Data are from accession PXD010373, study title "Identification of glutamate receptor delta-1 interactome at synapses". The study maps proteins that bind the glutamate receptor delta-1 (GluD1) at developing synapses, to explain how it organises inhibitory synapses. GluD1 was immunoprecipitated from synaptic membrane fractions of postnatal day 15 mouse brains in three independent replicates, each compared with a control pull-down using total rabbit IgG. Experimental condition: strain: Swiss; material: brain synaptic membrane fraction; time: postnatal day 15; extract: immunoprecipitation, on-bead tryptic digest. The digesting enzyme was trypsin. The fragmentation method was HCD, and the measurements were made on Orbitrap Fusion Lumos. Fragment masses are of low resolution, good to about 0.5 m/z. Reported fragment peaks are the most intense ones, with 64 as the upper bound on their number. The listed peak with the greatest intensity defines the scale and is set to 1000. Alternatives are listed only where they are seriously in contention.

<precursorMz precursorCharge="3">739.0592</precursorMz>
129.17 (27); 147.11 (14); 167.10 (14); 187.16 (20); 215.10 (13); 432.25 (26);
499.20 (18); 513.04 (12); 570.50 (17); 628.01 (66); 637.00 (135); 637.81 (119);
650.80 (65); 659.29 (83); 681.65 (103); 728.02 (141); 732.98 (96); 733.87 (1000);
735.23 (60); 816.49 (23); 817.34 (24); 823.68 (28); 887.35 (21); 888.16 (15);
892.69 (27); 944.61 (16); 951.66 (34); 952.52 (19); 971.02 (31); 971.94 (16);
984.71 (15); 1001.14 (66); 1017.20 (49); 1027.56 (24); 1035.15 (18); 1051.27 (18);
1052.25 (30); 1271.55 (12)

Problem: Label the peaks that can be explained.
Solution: 147.11 is y1 | 432.25 is y4 | 816.49 is y8 | 823.68 is y16^2 | 887.35 is y17^2 | 951.66 is y18^2 | 1001.14 is y19^2 | 215.10 is b2 | 1271.55 is b12 | 892.69 is b17^2 | 129.17 is y1-18 | 732.98 is precursor-18^3 | 733.87 is precursor-17^3

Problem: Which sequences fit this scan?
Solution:
  ITVQQGRTGNSEKEAALPSTK [99%]

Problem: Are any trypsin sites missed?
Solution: Yes, 2: after R7 and K13.

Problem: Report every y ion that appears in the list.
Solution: y1, y4, y8, y16, y17, y18 and y19.

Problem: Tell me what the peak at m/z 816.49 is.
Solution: Ion: y8. m/z: 816.49. Corresponds to the last 8 residues (EAALPSTK), charge 1+.

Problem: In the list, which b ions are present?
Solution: b2, b12 and b17.